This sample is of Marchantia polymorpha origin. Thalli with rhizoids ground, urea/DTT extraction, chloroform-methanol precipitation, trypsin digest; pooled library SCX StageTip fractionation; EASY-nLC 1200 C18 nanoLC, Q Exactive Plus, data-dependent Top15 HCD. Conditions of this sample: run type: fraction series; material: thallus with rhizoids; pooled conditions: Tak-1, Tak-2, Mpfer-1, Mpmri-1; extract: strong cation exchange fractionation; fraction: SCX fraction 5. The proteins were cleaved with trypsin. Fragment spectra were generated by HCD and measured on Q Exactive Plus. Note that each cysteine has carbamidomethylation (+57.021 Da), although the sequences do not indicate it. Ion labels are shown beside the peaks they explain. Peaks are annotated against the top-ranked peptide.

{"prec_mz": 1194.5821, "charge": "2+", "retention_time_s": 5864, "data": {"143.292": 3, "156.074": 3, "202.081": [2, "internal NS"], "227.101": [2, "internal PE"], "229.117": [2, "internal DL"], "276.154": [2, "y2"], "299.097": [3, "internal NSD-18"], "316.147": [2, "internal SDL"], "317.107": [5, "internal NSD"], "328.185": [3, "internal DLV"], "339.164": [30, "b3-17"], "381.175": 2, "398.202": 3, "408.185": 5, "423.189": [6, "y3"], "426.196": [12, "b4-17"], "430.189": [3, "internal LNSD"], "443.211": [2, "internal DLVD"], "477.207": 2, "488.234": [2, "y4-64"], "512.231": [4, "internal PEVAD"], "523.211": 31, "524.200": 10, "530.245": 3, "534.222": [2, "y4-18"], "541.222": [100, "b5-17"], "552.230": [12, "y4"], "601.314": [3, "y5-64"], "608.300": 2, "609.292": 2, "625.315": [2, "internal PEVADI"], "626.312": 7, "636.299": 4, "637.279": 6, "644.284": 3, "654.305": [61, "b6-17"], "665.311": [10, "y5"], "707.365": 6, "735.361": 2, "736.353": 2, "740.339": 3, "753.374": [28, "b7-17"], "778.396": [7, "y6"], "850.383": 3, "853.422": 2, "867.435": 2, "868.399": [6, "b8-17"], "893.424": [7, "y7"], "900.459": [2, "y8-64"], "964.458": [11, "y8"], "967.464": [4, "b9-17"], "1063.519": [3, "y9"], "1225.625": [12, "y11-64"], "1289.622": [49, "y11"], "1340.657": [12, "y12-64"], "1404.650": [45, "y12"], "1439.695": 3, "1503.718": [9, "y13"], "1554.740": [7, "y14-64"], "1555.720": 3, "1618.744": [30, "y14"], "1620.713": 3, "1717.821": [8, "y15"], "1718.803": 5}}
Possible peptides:
1) QLNSDLVDVDPEVADIIEM[Oxidation]EK [firm]
Elemental formula: C101H166N24O40S; Explained intensity: 81%; Source protein: Serine hydroxymethyltransferase (AXG93_3384s1220, A0A176WEH5); Position in protein: 57-77; Observed mass: 2387.150 Da